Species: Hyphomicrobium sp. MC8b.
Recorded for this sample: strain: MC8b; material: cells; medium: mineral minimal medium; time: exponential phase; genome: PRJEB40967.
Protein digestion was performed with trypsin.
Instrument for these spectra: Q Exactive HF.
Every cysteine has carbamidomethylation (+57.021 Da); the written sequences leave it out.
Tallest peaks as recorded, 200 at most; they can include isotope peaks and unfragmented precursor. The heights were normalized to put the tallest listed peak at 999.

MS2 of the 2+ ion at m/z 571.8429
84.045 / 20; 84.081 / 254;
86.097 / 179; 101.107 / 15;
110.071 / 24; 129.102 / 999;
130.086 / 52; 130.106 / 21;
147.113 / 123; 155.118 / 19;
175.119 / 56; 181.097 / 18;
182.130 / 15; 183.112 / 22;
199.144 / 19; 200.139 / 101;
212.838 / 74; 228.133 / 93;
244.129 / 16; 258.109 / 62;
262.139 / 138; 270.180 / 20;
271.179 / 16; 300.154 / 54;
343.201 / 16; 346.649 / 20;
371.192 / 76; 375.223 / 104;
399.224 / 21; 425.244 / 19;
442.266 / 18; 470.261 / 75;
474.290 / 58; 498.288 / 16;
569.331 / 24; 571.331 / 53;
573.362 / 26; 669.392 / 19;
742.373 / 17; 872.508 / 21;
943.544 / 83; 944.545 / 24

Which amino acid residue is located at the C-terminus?
K, that is, lysine.

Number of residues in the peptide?
Residues: 11.

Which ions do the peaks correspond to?
147.113 y(1) +K, 262.139 y(2) +D, 375.223 y(3) +I, 474.290 y(4) +V, 872.508 y(8), 943.544 y(9) +A, 200.139 b(2) +AK, 271.179 b(3) +A, 669.392 b(7), 129.102 y(1)-H2O, 130.086 y(1)-NH3, 244.129 y(2)-H2O, 182.130 b(2)-H2O, 183.112 b(2)-NH3, 258.109 internal-AGE, 300.154 internal-GEI, 371.192 internal-AGEI, 399.224 internal-GEIV, 84.045 imm E-H2O, 84.081 imm K-NH3, 86.097 imm L/I, 101.107 imm K, 130.106 y(1)-H2O isotope, 944.545 y(9) isotope

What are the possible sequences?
{"AKAGEIVVIDK": "99%"}

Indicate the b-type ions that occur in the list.
b2, b3 and b7.

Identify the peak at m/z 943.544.
m/z 943.544 is identified as y(9), representing the last 9 residues (AGEIVVIDK), charge 1+.

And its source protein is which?
Large ribosomal subunit protein uL4 (rplD, N0B5B6, Hyphomicrobium denitrificans), residues 117 to 127.